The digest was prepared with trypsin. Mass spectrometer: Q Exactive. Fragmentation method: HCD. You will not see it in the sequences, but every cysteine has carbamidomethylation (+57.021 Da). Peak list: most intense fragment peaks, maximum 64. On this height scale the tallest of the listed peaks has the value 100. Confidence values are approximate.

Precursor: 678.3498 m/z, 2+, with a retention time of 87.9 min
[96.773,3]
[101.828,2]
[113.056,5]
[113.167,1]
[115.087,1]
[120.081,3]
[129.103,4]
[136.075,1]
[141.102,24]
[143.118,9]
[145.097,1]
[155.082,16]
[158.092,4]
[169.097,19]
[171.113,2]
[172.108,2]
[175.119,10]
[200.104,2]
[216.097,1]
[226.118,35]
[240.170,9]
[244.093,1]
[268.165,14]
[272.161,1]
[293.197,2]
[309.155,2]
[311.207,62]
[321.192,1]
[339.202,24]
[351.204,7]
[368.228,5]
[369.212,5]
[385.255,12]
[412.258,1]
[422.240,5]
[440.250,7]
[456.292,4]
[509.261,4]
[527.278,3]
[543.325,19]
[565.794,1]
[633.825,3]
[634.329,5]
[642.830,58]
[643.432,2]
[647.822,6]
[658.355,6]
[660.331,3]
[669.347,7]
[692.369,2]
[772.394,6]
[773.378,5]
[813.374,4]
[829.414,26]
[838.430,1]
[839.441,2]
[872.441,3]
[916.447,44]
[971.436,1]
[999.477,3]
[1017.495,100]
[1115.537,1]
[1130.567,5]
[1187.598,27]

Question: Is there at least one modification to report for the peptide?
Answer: No reportable modification.

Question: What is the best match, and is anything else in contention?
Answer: APGITSGNDSAPLR [0.99]

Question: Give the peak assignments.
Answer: 141.102 (a2), 143.118 (int GI-CO), 155.082 (int PG), 158.092 (y1-NH3), 169.097 (b2), 171.113 (int GI), 175.119 (y1), 226.118 (b3), 268.165 (int PGI), 272.161 (int GIT), 311.207 (a4), 321.192 (b4-H2O), 339.202 (b4), 368.228 (y3-NH3), 369.212 (int PGIT), 385.255 (y3), 412.258 (a5), 422.240 (b5-H2O), 440.250 (b5), 456.292 (y4), 527.278 (b6), 543.325 (y5), 565.794 (y11++), 633.825 (y13-H2O++), 642.830 (y13++), 658.355 (y6), 669.347 (precursor-H2O++), 772.394 (y7), 813.374 (b9), 829.414 (y8), 916.447 (y9), 971.436 (b11), 999.477 (y10-H2O), 1017.495 (y10), 1187.598 (y12)

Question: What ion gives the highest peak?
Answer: m/z: 1017.495 | Ion: y10 | Description: the last 10 residues (TSGNDSAPLR), charge 1+

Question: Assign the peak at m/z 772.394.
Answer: m/z 772.394 is assigned as y7, that is, the last 7 residues (NDSAPLR), charge 1+.

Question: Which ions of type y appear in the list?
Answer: y1, y3, y4, y5, y6, y7, y8, y9, y10, y11, y12 and y13.

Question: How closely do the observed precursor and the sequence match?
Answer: The computed m/z is 678.3493; the error is therefore +0.7 ppm.